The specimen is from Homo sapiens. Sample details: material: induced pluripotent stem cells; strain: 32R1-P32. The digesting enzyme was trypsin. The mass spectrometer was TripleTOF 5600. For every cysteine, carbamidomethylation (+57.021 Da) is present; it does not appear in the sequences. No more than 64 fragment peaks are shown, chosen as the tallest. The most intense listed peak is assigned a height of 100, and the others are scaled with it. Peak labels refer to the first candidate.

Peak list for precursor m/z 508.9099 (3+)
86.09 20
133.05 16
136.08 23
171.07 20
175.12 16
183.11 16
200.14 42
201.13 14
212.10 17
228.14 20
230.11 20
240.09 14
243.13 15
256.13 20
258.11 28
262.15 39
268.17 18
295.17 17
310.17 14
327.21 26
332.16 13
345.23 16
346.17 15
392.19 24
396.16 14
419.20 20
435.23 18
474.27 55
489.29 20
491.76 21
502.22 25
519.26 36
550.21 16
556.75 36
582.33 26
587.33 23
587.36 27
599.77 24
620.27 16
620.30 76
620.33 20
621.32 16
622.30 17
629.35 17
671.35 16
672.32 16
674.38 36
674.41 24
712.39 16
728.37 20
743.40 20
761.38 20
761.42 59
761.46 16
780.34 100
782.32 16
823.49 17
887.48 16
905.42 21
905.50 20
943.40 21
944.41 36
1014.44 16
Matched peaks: 86.09 imm L/I, 133.05 imm C(cam), 136.08 imm Y, 175.12 y1, 228.14 b2, 256.13 internal SPA, 262.15 y2, 327.21 b3, 519.26 y4, 582.33 b6, 599.77 y10(2+), 620.30 y5, 728.37 b7-NH3, 780.34 y6, 905.42 b8, 943.40 y7, 1014.44 y8
Interpretation: NLVSPAYCTQESR (firm, 99%)
Theoretical neutral mass: 1523.7038 Da; Precursor mass error: +2.6 ppm; Intensity explained: 34%; Backbone bonds with an ion: 9 of 12; Protein's organism: Homo sapiens; Neutral mass: 1523.708 Da; Order not fixed by the main ion series: N1-L2, S4-P5, Q10-E11